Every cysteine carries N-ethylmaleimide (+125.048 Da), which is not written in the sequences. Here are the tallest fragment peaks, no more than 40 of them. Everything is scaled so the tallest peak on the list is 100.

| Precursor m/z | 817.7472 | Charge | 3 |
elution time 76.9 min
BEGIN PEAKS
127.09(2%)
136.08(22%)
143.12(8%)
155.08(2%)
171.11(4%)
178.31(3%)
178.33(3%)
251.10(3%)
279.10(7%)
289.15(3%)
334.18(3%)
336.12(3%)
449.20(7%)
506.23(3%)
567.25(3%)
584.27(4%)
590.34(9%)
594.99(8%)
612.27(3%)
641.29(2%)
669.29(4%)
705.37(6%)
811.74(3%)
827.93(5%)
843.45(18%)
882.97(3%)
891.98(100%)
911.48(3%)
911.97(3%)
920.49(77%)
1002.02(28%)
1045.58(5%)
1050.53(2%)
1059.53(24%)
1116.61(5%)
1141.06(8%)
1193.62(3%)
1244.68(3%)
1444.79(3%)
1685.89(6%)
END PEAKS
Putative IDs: {"GLYDYGPPGSSLQANIIDTWRK": 0.99}
Formula: C111H167N29O34 | Matched intensity: 92% | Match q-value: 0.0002 | Precursor neutral mass: 2450.220 Da | Order not shown by the fragments: G1-L2, P8-S10, S11-L12, N15-I17, T19-K22
Matched peaks: 891.98 -> y16++ | 920.49 -> y17++ | 1002.02 -> y18++ | 1059.53 -> y19++ | 136.08 -> Y immonium | 843.45 -> y15++ | 590.34 -> y4 | 1141.06 -> y20++ | 143.12 -> a2 | 449.20 -> b4 | 279.10 -> internal YD | 1685.89 -> y15 | 705.37 -> y5 | 1116.61 -> y9 | 1045.58 -> y8 | 584.27 -> a5 | 171.11 -> b2 | 669.29 -> b6 | 336.12 -> internal DYG | 882.97 -> y16-H2O++ | 911.97 -> y17-NH3++ | 1244.68 -> y10 | 1444.79 -> y12 | 811.74 -> precursor-H2O+++ | 911.48 -> y17-H2O++ | 612.27 -> b5 | 334.18 -> b3 | 251.10 -> internal YD-CO | 1050.53 -> y19-H2O++ | 127.09 -> internal GP-CO | 155.08 -> internal GP | 641.29 -> a6

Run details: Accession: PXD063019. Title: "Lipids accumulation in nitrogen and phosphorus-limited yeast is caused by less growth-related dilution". The study's record names Yarrowia lipolytica and Rhodotorula toruloides. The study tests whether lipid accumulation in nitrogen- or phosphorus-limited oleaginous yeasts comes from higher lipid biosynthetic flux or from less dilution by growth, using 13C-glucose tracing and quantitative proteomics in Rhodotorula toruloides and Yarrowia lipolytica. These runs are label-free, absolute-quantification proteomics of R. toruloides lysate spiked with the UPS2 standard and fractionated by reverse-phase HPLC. Experimental condition: strain: IFO0880; material: cells; method: label-free data-dependent acquisition, Orbitrap Fusion Lumos. Proteolysis was carried out with trypsin. Fragmented by HCD.